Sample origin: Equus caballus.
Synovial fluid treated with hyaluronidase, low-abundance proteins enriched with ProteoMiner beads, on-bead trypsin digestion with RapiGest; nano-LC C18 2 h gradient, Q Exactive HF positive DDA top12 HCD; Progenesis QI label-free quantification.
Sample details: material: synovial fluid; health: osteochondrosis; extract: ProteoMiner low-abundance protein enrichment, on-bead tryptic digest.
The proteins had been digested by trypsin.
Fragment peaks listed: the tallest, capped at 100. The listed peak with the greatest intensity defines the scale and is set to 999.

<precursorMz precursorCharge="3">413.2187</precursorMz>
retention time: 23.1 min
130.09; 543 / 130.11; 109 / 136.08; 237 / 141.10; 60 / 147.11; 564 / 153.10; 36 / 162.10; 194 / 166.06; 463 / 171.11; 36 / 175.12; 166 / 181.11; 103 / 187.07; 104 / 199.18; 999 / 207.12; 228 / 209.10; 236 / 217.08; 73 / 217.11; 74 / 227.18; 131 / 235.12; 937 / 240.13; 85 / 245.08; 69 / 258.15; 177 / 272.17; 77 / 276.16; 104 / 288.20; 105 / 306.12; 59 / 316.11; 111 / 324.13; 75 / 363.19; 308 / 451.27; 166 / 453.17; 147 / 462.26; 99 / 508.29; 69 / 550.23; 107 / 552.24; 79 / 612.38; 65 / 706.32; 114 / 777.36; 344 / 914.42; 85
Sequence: LLPHADEVSQ(deam)K, 99%
PTMs: deamidation on Q10
Calculated mass: 1236.6350 Da
Mass error: -0.6 ppm
Intensity explained: 73%
Bond coverage: 8 of 10
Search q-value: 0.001
Protein match: Apolipoprotein A-IV (APOA4, F6RZ27)
Residues the ladder does not order: D6-E7
Assigned peaks: 130.09 = y1-NH3+, 147.11 = y1+, 181.11 = int. HA-CO, 187.07 = int. AD, 199.18 = a2+, 207.12 = int. PH-CO, 209.10 = int. HA, 217.08 = int. SQ(deam), 227.18 = b2+, 235.12 = int. PH, 245.08 = int. DE, 258.15 = y2-H2O+, 276.16 = y2+, 316.11 = int. ADE, 324.13 = int. HAD, 363.19 = y3+, 453.17 = int. HADE, 462.26 = y4+, 550.23 = int. PHADE, 706.32 = y6+, 777.36 = y7+, 914.42 = y8+